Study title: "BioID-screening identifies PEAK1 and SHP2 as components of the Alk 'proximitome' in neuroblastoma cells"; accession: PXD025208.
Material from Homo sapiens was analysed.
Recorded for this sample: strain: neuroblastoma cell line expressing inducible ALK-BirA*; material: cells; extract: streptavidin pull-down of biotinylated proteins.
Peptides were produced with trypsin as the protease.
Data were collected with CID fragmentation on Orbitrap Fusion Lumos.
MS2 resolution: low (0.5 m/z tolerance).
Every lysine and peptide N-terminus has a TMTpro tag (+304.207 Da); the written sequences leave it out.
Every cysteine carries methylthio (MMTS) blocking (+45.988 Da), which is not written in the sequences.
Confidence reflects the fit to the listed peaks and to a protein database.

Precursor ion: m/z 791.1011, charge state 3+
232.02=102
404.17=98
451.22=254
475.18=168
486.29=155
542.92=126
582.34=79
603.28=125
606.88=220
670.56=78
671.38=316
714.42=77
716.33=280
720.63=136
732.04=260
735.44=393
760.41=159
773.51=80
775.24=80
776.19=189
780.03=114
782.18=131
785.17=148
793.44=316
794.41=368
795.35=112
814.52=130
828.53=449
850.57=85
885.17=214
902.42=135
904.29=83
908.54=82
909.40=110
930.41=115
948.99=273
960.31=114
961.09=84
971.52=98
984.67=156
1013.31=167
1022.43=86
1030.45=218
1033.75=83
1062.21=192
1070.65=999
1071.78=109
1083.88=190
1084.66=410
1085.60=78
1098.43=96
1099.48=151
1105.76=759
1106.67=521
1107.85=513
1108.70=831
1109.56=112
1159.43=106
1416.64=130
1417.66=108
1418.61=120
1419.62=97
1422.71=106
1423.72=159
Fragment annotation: 1070.65 b17++; 828.53 y15++ or b12++; 1084.66 b8+; 735.44 b11++; 671.38 b10++; 716.33 y7+; 948.99 b14++; 606.88 b9++; 1030.45 y9+; 885.17 b13++; 475.18 y5+; 1013.31 b16++; 984.67 b15++; 486.29 b7++; 1099.48 b18++; 785.17 prec-H2O+++; 902.42 y8+; 542.92 b8++; 603.28 y6+; 1159.43 y10+; 232.02 y2+; 971.52 b7+; 404.17 y4+; 1085.60 b8+ isotope
Proposed peptides:
  RPSAALALQEQWLQAGN[Deamidated]GR (prob. 98%)
Mods: deamidation on N17
Molecular formula: C97[13C]7H168N30[15N]2O31
Matched intensity: 43%
Bond coverage: 12 of 18
Species: Homo sapiens
Precursor neutral mass: 2370.281 Da